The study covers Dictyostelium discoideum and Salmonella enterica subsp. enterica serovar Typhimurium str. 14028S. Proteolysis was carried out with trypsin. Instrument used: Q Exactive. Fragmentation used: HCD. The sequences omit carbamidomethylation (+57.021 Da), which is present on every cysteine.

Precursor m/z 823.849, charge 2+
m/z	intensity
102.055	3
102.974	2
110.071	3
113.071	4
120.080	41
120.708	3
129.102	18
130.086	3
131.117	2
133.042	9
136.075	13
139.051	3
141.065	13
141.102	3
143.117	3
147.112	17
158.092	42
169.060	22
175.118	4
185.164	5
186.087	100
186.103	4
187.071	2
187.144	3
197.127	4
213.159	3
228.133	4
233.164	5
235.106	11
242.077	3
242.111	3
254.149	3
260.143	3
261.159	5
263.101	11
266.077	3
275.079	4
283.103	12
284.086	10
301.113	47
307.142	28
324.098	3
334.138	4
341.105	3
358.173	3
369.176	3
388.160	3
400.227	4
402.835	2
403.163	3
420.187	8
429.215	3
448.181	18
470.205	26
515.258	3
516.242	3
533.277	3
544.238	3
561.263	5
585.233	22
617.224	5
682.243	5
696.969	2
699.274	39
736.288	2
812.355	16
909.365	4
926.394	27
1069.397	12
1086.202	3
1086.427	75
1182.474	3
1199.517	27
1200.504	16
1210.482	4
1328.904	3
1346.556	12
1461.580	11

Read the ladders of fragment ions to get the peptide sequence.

A neutral mass of 1645.683 Da follows from the precursor at m/z 823.849 with charge 2+.

From the C-terminus, the y series, with water plus one proton (19.018) as its origin:
y1 147.112: +128.094 = K
y2 307.142: +160.030 = C(+57.02)
y3 470.205: +163.063 = Y
y4 585.233: +115.028 = D
y5 699.274: +114.041 = N
y6 812.355: +113.081 = L/I
y7 926.394: +114.039 = N
y8 1086.427: +160.033 = C(+57.02)
y9 1199.517: +113.090 = L/I
From the last y ion up to MH+: 447.17 = a gap, left open

For the b series, read from the N-terminus and start from a proton (1.007):
b2 186.087: +185.080 = a gap consistent with A + N, or G + Q
b3 301.113: +115.026 = D
b4 448.181: +147.068 = F
b5 561.263: +113.082 = L/I

From these steps alone: <gap 185.080>DFLCNLNDYCK. L stands for leucine or isoleucine, which have the same mass.

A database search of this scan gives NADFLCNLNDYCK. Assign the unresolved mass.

The gap of 185.080 is NA, calculated 185.080.
Calculated mass 1645.686 Da; observed 1645.683 Da.

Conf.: 99%
Peak identities:
- y1, 147.112
- y2, 307.142
- y3, 470.205
- y4, 585.233
- y5, 699.274
- y6, 812.355
- y7, 926.394
- y8, 1086.427
- y9, 1199.517
- b2, 186.087
- b3, 301.113
- b4, 448.181
- b5, 561.263
- y1-H2O, 129.102
- y1-NH3, 130.086
- y5-NH3, 682.243
- y7-NH3, 909.365
- y8-NH3, 1069.397
- b2-NH3, 169.060
- b3-H2O, 283.103
- b3-NH3, 284.086
- b5-NH3, 544.238
- a2, 158.092
- a4, 420.187
- internal AD, 187.071
- internal NL, 228.133
- internal FL-CO, 233.164
- internal DF-CO, 235.106
- internal FL, 261.159
- internal DF, 263.101
- internal CN, 275.079
- internal YC, 324.098
- internal ADF, 334.138
- internal LCN, 388.160
- Imm-F, 120.080
- Imm-C(cam), 133.042
- Imm-Y, 136.075